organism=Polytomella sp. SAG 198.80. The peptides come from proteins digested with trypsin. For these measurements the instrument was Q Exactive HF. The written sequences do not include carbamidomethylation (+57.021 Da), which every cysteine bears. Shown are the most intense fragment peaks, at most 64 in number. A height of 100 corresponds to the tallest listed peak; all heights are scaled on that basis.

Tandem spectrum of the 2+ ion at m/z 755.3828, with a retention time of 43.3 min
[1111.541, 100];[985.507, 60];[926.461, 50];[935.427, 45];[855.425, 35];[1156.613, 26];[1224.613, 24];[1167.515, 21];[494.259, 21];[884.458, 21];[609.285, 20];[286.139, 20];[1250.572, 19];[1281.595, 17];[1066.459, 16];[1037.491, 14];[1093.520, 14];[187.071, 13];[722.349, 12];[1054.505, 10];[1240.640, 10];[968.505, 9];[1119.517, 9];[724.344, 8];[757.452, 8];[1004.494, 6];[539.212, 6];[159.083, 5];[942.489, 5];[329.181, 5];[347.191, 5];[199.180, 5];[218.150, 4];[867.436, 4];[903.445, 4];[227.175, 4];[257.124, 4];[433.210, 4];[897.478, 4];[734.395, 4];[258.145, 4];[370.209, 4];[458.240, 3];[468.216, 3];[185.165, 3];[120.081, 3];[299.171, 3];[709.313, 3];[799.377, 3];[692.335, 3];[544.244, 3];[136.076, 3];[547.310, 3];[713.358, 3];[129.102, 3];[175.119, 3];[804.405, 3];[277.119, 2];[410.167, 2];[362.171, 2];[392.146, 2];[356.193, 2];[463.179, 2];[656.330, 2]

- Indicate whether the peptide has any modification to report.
  Modifications to report: none.

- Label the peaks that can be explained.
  [(1111.541, "y10"), (926.461, "y8"), (855.425, "y7"), (1224.613, "y11"), (494.259, "y4"), (884.458, "b9-17"), (609.285, "y5"), (286.139, "b3"), (1037.491, "y9-17"), (1093.520, "y10-18"), (187.071, "b2"), (539.212, "int. FDFE"), (329.181, "y3-18"), (347.191, "y3"), (218.150, "y2"), (257.124, "int. GQA"), (433.210, "int. AVFD"), (258.145, "a3"), (370.209, "int. LGQA"), (120.081, "imm(F)"), (299.171, "int. LGQ"), (129.102, "y1-18"), (277.119, "int. FE"), (410.167, "int. FDF"), (362.171, "int. VFD"), (392.146, "int. DFE"), (356.193, "int. GQAV"), (463.179, "int. DFEA")]

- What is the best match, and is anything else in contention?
  GEVLGQAVFDFEAK (secure)